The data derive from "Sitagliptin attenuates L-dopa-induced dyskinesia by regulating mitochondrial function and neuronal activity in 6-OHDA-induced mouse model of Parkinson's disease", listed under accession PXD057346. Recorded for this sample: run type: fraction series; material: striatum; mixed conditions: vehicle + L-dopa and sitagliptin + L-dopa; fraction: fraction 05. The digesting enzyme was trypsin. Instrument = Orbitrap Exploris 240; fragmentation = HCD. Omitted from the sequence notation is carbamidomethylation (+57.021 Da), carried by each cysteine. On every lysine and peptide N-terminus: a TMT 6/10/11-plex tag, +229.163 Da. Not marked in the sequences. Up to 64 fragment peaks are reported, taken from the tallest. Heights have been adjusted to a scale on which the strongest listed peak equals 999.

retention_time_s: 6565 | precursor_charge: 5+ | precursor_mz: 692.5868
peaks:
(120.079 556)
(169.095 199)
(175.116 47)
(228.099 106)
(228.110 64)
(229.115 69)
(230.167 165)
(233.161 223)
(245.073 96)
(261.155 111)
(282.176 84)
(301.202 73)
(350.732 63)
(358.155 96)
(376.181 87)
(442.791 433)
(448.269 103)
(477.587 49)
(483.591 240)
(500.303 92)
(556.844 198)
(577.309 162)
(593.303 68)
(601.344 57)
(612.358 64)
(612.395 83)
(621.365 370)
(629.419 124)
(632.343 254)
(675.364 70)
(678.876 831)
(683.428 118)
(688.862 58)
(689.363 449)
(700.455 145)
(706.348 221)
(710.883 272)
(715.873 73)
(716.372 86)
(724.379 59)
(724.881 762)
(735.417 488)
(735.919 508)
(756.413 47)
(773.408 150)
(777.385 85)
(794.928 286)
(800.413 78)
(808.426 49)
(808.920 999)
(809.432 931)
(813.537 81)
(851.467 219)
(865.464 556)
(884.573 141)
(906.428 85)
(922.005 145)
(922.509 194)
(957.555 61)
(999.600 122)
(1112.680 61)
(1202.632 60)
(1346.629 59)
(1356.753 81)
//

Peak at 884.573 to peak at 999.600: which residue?
Gap: 115.027 | Match: aspartate (D) | Residue mass: 115.027

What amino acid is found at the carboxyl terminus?
Residue: arginine (R).

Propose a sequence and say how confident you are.
  AFEEAEKNAPAIIFIDELDAIAPKR (confidence 99%)

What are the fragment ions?
  175.116 y1 +R
  629.419 y3 +PK
  700.455 y4 +A
  350.732 y4 2+
  813.537 y5 +I
  884.573 y6 +A
  442.791 y6 2+
  999.600 y7 +D
  500.303 y7 2+
  1112.680 y8 +L
  556.844 y8 2+
  621.365 y9 2+ +E
  1356.753 y10 +D
  678.876 y10 2+
  735.417 y11 2+ +I
  957.555 y15 2+
  301.202 b1 +A
  448.269 b2 +F
  577.309 b3 +E
  706.348 b4 +E
  777.385 b5 +A
  906.428 b6 +E
  632.343 b7 2+ +K
  689.363 b8 2+ +N
  724.881 b9 2+ +A
  773.408 b10 2+ +P
  808.920 b11 2+ +A
  865.464 b12 2+ +I
  922.005 b13 2+ +I
  612.395 y3-NH3
  683.428 y4-NH3
  612.358 y9-H2O 2+
  715.873 b9-H2O 2+
  716.372 b9-NH3 2+
  800.413 b11-NH3 2+
  169.095 internal-AP
  229.115 internal-ID
  233.161 internal-IF-CO
  245.073 internal-DE
  261.155 internal-IF
  282.176 internal-PAI
  358.155 internal-IDE
  376.181 internal-FID
  601.344 internal-EKN
  120.079 imm. F
  230.167 intact tag
  735.919 y11 2+ 13C
  922.509 b13 2+ 13C

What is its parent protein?
Transitional endoplasmic reticulum ATPase (Vcp, Q01853), residues 289 to 313.

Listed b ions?
b1, b2, b3, b4, b5, b6, b7, b8, b9, b10, b11, b12 and b13.

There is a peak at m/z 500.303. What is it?
Ion: y7 2+. m/z: 500.303. Corresponds to the last 7 residues (DAIAPKR), charge 2+.

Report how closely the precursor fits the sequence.
A theoretical m/z of 692.5959 puts the error at -13.1 ppm.